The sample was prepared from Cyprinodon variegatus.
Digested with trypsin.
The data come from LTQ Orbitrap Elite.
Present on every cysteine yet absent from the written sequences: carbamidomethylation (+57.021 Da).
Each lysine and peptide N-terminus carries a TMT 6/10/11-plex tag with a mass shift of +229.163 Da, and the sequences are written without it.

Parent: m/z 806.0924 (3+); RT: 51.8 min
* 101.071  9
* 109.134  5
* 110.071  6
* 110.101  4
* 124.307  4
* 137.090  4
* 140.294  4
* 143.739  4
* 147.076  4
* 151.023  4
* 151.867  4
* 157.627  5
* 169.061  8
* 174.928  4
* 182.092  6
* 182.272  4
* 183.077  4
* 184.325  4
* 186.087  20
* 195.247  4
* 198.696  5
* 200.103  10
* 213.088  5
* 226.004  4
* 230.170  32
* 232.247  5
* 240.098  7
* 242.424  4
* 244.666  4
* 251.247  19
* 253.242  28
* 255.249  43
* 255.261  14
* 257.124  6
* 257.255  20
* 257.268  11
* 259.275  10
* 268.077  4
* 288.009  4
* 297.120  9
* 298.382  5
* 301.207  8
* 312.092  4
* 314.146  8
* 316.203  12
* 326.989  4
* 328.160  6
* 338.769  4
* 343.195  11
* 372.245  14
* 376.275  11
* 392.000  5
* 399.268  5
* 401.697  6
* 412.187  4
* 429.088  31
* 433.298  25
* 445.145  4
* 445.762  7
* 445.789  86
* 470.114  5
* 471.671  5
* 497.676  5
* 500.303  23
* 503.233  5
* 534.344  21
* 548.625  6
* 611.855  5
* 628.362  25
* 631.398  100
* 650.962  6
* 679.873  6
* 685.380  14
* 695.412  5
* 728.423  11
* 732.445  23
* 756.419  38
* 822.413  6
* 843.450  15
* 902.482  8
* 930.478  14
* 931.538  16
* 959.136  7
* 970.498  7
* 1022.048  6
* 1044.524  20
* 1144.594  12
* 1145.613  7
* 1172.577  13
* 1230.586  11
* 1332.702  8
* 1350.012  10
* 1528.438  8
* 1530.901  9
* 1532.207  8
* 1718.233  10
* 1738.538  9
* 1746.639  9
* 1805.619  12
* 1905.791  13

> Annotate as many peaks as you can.
101.071: Imm-Q, 230.170: tag ion, 257.124: internal QGA, 301.207: b1, 314.146: internal QQG, 316.203: y4++, 328.160: internal AQQ, 372.245: b2, 376.275: y1, 433.298: y2, 500.303: b3, 534.344: y3, 628.362: b4, 631.398: y4, 685.380: b5, 728.423: a6, 732.445: y5, 756.419: b6, 822.413: y15-NH3++, 843.450: b7, 930.478: b8, 931.538: y7, 1044.524: b10, 1144.594: a11, 1172.577: b11

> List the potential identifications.
* AAQQGASSGGQGQQAQTPTGK (prob. 0.99)

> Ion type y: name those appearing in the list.
y1, y2, y3, y4, y5 and y7.

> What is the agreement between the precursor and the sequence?
By calculation the m/z is 806.0909, which means an error of +1.9 ppm.

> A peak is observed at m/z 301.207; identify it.
m/z 301.207 = b1; the first residue (A), charge 1+.

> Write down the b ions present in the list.
b1, b2, b3, b4, b5, b6, b7, b8, b10 and b11.